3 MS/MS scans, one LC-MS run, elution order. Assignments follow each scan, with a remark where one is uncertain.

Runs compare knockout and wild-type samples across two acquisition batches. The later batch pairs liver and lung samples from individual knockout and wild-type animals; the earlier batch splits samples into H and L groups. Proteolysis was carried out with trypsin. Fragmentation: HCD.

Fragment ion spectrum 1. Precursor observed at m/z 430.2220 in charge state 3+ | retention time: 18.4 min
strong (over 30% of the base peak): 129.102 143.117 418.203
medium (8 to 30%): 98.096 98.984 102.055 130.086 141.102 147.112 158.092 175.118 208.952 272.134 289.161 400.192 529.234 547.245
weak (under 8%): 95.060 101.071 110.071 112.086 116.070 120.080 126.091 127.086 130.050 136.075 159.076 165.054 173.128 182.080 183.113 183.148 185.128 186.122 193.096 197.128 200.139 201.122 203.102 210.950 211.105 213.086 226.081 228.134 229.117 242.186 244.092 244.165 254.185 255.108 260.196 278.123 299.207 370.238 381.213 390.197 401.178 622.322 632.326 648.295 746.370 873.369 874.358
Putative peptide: (cam)-IKVENTEENR [70%]
Precursor neutral mass: 1287.644 Da
Matched peaks: 175.118 y1 | 289.161 y2 | 418.203 y3 | 547.245 y4 | 648.295 y5 | 299.207 b2 | 158.092 y1-17 | 272.134 y2-17 | 400.192 y3-18 | 401.178 y3-17 | 529.234 y4-18 | 873.369 y7-18 | 874.358 y7-17 | 141.102 b2-18^2+ | 143.117 a1 | 201.122 internal VE-28 | 211.105 internal VE-18 | 226.081 internal EN-18 | 229.117 internal VE | 244.092 internal EN | 102.055 immonium E | 112.086 immonium R-17

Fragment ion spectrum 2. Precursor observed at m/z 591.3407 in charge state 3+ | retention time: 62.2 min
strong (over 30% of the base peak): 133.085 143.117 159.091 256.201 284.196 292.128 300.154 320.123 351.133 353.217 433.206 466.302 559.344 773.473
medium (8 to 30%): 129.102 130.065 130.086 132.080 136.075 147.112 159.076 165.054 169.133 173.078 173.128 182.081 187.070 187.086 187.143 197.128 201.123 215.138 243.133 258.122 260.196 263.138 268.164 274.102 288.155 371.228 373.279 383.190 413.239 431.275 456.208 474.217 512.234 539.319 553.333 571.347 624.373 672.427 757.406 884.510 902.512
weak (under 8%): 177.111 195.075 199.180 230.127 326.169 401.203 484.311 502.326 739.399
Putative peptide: (cam)-ILSISADIETIGEILK [70%]
Precursor neutral mass: 1771.000 Da
Matched peaks: 147.112 y1 | 260.196 y2 | 373.279 y3 | 187.143 y3^2+ | 502.326 y4 | 559.344 y5 | 672.427 y6 | 773.473 y7 | 902.512 y8 | 284.196 b2 | 371.228 b3 | 484.311 b4 | 571.347 b5 | 757.406 b7 | 129.102 y1-18 | 130.086 y1-17 | 884.510 y8-18 | 353.217 b3-18 | 466.302 b4-18 | 553.333 b5-18 | 624.373 b6-18 | 739.399 b7-18 | 143.117 a1 | 256.201 a2 | 159.076 internal SA | 173.128 internal LS-28 | 187.070 internal AD | 197.128 internal TI-18 | 201.123 internal LS | 215.138 internal TI | 243.133 internal IE | 274.102 internal SAD | 288.155 internal SIS | 300.154 internal ADI | 401.203 internal ETIG | 413.239 internal IGEI

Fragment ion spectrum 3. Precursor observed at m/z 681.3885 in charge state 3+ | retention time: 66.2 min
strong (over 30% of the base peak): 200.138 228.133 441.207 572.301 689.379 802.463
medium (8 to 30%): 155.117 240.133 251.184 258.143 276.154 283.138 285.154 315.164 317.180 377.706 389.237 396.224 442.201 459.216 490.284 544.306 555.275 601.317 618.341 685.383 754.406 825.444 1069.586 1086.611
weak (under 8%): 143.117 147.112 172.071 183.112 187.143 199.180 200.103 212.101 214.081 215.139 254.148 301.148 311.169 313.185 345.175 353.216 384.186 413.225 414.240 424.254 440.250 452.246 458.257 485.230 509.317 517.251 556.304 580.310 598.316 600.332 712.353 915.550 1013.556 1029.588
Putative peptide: (cam)-AVSSGILSALGNLLAQTIEK [75%]
Precursor neutral mass: 2041.144 Da
Matched peaks: 147.112 y1 | 276.154 y2 | 389.237 y3 | 490.284 y4 | 618.341 y5 | 689.379 y6 | 802.463 y7 | 915.550 y8 | 1029.588 y9 | 1086.611 y10 | 228.133 b2 | 315.164 b3 | 459.216 b5 | 572.301 b6 | 685.383 b7 | 1013.556 b11 | 258.143 y2-18 | 600.332 y5-18 | 601.317 y5-17 | 1069.586 y10-17 | 384.186 b4-18 | 441.207 b5-18 | 754.406 b8-18 | 825.444 b9-18 | 200.138 a2 | 544.306 a6 | 172.071 internal GN | 187.143 internal TI-28 | 200.103 internal AQ | 215.139 internal TI | 283.138 internal AQT-18 | 285.154 internal LGN | 301.148 internal AQT | 313.185 internal LAQ | 345.175 internal SSGI